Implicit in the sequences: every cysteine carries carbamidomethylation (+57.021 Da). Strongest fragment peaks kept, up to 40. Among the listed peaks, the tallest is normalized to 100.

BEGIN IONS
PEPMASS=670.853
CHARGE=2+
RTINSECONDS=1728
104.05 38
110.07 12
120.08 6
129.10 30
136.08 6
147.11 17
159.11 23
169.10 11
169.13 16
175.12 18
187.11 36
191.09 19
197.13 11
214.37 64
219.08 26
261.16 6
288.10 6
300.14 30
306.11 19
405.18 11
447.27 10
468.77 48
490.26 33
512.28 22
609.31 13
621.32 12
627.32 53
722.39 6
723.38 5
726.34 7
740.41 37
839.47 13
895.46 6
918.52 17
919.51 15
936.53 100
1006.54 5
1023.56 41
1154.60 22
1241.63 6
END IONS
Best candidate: VSMSPVLHTQNK, 0.99
Modified residues: none; Formula: C57H97N17O18S; Calculated monoisotopic mass: 1339.6918 Da; Cleavages seen: 10 of 11; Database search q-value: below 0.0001; Order not shown by the fragments: T9-Q10
Annotation: 936.53 (y8), 627.32 (y5), 468.77 (y8++), 1023.56 (y9), 104.05 (Imm-M), 740.41 (y6), 187.11 (b2), 490.26 (y4), 300.14 (b3-H2O), 129.10 (y1-H2O), 219.08 (int. SM), 159.11 (a2), 512.28 (y9++), 1154.60 (y10), 306.11 (int. SMS), 191.09 (int. SM-CO), 918.52 (y8-H2O), 147.11 (y1), 169.13 (int. PV-CO), 919.51 (y8-NH3), 839.47 (y7), 609.31 (y5-H2O), 621.32 (y11++), 110.07 (Imm-H), 197.13 (int. PV), 169.10 (b2-H2O), 405.18 (b4), 447.27 (int. PVLH), 261.16 (y2), 1241.63 (y11), 722.39 (y6-H2O), 288.10 (int. SMS-H2O), 1006.54 (y9-NH3), 723.38 (y6-NH3)

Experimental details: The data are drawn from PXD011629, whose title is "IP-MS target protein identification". Sample conditions: material: SDS-PAGE gel band of immunoprecipitate; treatment: immunoprecipitation with monoclonal antibody; extract: antibody pull-down, in-gel digest. The protease here was trypsin. For these spectra the fragmentation method was HCD.